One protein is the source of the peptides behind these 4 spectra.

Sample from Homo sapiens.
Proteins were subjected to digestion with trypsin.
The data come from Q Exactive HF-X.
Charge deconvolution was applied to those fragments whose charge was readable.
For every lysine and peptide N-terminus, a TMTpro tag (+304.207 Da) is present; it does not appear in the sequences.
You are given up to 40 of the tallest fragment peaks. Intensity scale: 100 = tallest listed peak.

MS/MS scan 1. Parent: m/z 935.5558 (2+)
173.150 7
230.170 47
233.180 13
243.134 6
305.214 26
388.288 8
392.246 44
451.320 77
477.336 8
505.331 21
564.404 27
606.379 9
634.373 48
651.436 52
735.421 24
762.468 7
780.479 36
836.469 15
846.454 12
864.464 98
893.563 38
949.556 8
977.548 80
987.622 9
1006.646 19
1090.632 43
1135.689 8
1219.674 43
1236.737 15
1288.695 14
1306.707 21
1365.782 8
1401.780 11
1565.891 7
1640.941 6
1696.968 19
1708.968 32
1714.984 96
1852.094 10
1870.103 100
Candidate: SLETEILESLK (confidence 0.99)
Peaks accounted for: int LE = 243.134, cleaved tag = 305.214, b1 = 392.246, y1 = 451.320, a2 = 477.336, b2 = 505.331, y2 = 564.404, a3 = 606.379, b3 = 634.373, y3 = 651.436, b4 = 735.421, y4-H2O = 762.468, y4 = 780.479, a5 = 836.469, b5-H2O = 846.454, b5 = 864.464, y5 = 893.563, a6 = 949.556, b6 = 977.548, y6 = 1006.646, b7 = 1090.632, y7 = 1135.689, b8 = 1219.674, y8 = 1236.737, b9-H2O = 1288.695, b9 = 1306.707, y9 = 1365.782, b10-H2O = 1401.780, precursor = 1870.103

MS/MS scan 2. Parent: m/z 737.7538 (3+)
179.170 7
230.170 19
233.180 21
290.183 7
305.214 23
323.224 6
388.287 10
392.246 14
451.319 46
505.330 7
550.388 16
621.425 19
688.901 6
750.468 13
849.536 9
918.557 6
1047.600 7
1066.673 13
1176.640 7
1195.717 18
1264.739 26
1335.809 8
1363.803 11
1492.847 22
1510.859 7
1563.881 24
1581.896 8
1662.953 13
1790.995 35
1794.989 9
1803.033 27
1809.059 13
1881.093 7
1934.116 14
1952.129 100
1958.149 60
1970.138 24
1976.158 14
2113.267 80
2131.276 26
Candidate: SLKEES[Phospho]VEAVK (confidence 0.99)
Peaks accounted for: cleaved tag = 305.214, b1 = 392.246, y1 = 451.319, b2 = 505.330, y2 = 550.388, y3 = 621.425, y4 = 750.468, y5 = 849.536, y6-H3PO4 = 918.557, y7-H3PO4 = 1047.600, b4 = 1066.673, y8-H3PO4 = 1176.640, b5 = 1195.717, b6-H3PO4 = 1264.739, b7-H3PO4 = 1363.803, b8-H3PO4 = 1492.847, b9-H3PO4 = 1563.881, b10-H3PO4 = 1662.953

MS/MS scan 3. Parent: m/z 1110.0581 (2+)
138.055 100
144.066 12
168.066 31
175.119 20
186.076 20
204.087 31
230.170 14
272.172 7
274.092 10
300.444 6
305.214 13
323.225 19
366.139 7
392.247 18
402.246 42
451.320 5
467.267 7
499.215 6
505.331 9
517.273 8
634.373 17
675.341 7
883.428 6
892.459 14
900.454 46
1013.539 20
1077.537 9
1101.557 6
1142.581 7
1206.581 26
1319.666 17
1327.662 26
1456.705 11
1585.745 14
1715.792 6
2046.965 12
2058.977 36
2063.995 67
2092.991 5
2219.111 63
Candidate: SLEEEGQELPQSADVQR (confidence 0.99)
Peaks accounted for: y1 = 175.119, cleaved tag = 305.214, b1 = 392.247, y3 = 402.246, int PQSAD = 499.215, b2 = 505.331, y4 = 517.273, b3 = 634.373, y6 = 675.341, y8-NH3 = 883.428, b5 = 892.459, y8 = 900.454, y9 = 1013.539, b7 = 1077.537, precursor-NH3++ = 1101.557, y10 = 1142.581, b8 = 1206.581, b9 = 1319.666, y12 = 1327.662, y13 = 1456.705, y14 = 1585.745, precursor = 2219.111

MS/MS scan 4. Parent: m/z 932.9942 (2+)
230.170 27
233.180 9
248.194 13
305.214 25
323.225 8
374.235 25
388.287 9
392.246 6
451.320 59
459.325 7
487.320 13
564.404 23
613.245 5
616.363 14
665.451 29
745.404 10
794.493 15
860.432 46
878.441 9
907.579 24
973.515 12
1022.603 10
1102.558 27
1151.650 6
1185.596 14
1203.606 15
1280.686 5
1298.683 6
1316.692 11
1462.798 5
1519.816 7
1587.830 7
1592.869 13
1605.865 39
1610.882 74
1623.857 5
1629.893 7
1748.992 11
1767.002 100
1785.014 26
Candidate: S[Phospho]LEEDLETLK (confidence 0.99)
Peaks accounted for: cleaved tag = 305.214, y1 = 451.320, b2-H3PO4 = 487.320, y2 = 564.404, b3-H3PO4 = 616.363, y3 = 665.451, b4-H3PO4 = 745.404, y4 = 794.493, b5-H3PO4 = 860.432, y5 = 907.579, b6-H3PO4 = 973.515, y6 = 1022.603, b7-H3PO4 = 1102.558, y7 = 1151.650, b8-H3PO4 = 1203.606, y8 = 1280.686, b9-H3PO4 = 1316.692

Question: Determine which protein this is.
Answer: Nestin (NES, P48681).